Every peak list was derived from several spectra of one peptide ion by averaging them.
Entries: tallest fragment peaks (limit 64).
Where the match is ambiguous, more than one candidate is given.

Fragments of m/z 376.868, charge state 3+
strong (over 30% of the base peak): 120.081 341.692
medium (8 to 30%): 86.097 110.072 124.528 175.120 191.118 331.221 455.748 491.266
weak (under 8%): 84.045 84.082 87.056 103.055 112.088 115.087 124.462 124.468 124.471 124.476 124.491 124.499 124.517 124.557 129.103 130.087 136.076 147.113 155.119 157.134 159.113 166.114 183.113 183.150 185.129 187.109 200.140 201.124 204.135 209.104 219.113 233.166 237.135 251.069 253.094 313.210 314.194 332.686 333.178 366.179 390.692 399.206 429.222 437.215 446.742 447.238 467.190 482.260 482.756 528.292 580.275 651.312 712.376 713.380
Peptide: FAIDHVDRR - 0.99
Mods: none; Elemental formula: C49H77N17O14; Matched intensity: 75%; Bonds covered: 6 of 8
Peak labels: 86.10 is L/I immonium, 110.07 is H immonium, 112.09 is R-NH3 immonium, 120.08 is F immonium, 157.13 is internal-AI-CO, 166.11 is y2 2+, 175.12 is y1, 185.13 is internal-AI, 191.12 is a2, 219.11 is b2, 237.14 is internal-HV, 253.09 is internal-DH, 313.21 is y2-H2O, 331.22 is y2, 332.69 is y5-H2O 2+, 333.18 is b6-H2O 2+, 341.69 is y5 2+, 366.18 is internal-IDH, 390.69 is b7-H2O 2+, 399.21 is y6 2+, 437.22 is internal-AIDH, 446.74 is y7-H2O 2+, 447.24 is y7-H2O 2+ iso1, 455.75 is y7 2+, 467.19 is internal-DHVD, 482.26 is y8-H2O 2+, 482.76 is y8-NH3 2+, 491.27 is y8 2+, 528.29 is y4-NH3

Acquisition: Sample origin: Escherichia coli. Fragmentation type: HCD.